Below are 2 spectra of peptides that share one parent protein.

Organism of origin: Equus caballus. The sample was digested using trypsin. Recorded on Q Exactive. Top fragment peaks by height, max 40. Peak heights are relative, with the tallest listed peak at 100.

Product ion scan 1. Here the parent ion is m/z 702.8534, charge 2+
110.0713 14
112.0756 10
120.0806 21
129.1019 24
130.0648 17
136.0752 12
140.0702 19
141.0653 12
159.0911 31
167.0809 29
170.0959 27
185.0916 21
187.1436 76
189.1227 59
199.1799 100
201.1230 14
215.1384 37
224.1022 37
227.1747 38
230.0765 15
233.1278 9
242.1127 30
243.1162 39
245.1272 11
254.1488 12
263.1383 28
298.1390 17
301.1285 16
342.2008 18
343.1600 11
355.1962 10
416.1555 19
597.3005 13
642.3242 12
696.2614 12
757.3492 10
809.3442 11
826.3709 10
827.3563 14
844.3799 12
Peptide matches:
* LLDNWDSLGTTLG | 99%
Explained peaks: y2 = 189.1227, b2 = 227.1747, b3 = 342.2008, b5 = 642.3242, b6 = 757.3492, b7 = 844.3799, b7-H2O = 826.3709, b7-NH3 = 827.3563, a2 = 199.1799, int. LDN = 343.1600, int. DNW = 416.1555, Imm-W = 159.0911

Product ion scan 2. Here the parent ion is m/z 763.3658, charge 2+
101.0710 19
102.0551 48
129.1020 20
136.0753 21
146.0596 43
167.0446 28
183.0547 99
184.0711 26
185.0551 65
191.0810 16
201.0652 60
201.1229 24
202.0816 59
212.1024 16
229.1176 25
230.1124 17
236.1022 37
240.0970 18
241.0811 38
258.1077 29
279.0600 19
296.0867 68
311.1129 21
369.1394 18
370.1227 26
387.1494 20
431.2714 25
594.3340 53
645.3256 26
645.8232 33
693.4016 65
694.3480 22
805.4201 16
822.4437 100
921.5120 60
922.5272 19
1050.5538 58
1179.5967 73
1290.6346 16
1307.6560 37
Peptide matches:
* W[+31.9898]QEEVEVYRQK | 90%
Explained peaks: y3 = 431.2714, y4 = 594.3340, y5 = 693.4016, y6 = 822.4437, y7 = 921.5120, y8 = 1050.5538, y9 = 1179.5967, y10 = 1307.6560, y1-H2O = 129.1020, y6-NH3 = 805.4201, y10-NH3 = 1290.6346, y10-H2O++ = 645.3256, y10-NH3++ = 645.8232, a1 = 191.0810, int. EV-CO = 201.1229, int. EV = 229.1176, int. QE-CO = 230.1124, int. QE-H2O = 240.0970, int. QE = 258.1077, int. QEE-H2O = 369.1394, int. QEE = 387.1494, Imm-Q = 101.0710, Imm-E = 102.0551, Imm-Y = 136.0753

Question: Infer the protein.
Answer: Apolipoprotein A-I (APOA1, A0A9L0RR06).

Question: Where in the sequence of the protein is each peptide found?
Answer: LLDNWDSLGTTLG (69-81), WQEEVEVYRQK (131-141).

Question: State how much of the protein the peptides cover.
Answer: 24 of 251 amino acid residues (10%).